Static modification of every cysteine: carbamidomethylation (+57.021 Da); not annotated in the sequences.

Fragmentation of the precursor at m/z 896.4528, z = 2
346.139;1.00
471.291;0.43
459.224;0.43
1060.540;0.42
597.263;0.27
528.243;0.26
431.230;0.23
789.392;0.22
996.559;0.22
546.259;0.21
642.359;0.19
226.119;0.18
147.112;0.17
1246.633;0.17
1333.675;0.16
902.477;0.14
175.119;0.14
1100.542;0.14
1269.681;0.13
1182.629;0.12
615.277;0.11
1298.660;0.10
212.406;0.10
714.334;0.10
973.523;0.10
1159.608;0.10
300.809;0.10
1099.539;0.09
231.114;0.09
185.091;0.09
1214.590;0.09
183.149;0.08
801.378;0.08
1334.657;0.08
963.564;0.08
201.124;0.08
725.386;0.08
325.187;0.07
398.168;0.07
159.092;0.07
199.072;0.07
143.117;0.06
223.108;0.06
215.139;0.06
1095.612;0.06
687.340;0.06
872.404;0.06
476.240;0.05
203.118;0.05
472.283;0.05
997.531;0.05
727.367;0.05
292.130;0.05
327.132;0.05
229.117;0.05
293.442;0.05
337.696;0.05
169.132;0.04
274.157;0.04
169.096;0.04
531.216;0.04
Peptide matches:
- (+26.02)-FGDLSSVSAIM(+15.99)GNPQVK, probable, 85%
- something else, unlikely, 15%
Modifications: an acetaldehyde adduct on the N-terminus and oxidation on M11 | Monoisotopic mass: 1790.8873 Da | Precursor mass error: +2.1 ppm | Intensity explained: 66% | Bond coverage: 12 of 16 | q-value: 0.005
Marked peaks: [(147.112, "y1"), (471.291, "y4"), (642.359, "y6"), (789.392, "y7"), (902.477, "y8"), (973.523, "y9"), (1060.540, "y10"), (1159.608, "y11"), (1246.633, "y12"), (1333.675, "y13"), (231.114, "b2"), (346.139, "b3"), (459.224, "b4"), (546.259, "b5"), (1095.612, "y11-CH4SO"), (1269.681, "y13-CH4SO"), (528.243, "b5-H2O"), (615.277, "b6-H2O"), (714.334, "b7-H2O"), (801.378, "b8-H2O"), (872.404, "b9-H2O"), (203.118, "a2"), (431.230, "a4"), (201.124, "int LS"), (226.119, "int PQ"), (229.117, "int DL"), (325.187, "int PQV")]

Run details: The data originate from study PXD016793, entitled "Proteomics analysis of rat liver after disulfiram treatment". Sample source (organism): Rattus norvegicus. Liver homogenized in sodium deoxycholate buffer, reduced/alkylated (TCEP, chloroacetamide), trypsin digested, SDB-RPS StageTip cleanup; nanoLC C18 120 min gradient, Q Exactive HF-X DDA top20 HCD positive mode; MaxQuant LFQ. Experimental condition: strain: Sprague-Dawley; material: liver; treatment: disulfiram; dose: 100 mg/kg body weight; medium: standard diet; time: 12 weeks. The sample was digested using trypsin. Tandem mass spectra were obtained by HCD.